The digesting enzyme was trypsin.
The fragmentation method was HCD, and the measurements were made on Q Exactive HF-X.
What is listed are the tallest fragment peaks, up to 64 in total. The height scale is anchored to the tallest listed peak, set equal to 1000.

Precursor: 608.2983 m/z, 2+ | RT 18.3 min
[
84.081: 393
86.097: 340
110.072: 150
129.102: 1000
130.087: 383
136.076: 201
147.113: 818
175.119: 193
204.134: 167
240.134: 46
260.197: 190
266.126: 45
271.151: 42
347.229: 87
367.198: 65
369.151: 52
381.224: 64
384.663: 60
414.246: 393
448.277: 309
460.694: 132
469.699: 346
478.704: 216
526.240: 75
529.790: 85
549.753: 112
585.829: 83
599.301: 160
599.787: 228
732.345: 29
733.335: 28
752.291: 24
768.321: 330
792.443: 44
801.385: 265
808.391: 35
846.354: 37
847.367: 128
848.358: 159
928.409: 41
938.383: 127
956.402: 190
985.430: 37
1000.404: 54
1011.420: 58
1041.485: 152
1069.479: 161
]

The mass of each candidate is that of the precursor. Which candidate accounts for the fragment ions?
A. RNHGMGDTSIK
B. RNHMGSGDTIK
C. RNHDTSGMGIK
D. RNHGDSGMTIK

RNHGMGDTSIK, labeled A.

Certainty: very strong, 99%
Assignments:
84.081: Imm-K-17
86.097: Imm-L/I
110.072: Imm-H
129.102: y1-18
130.087: y1-17
147.113: y1
260.197: y2
271.151: b2
347.229: y3
384.663: b7^2+
448.277: y4
469.699: b9-18^2+
478.704: b9^2+
526.240: b10-18^2+
599.787: parent-17^2+
768.321: b7
808.391: y8
928.409: a9
938.383: b9-18
956.402: b9
1041.485: y10-18
1069.479: b10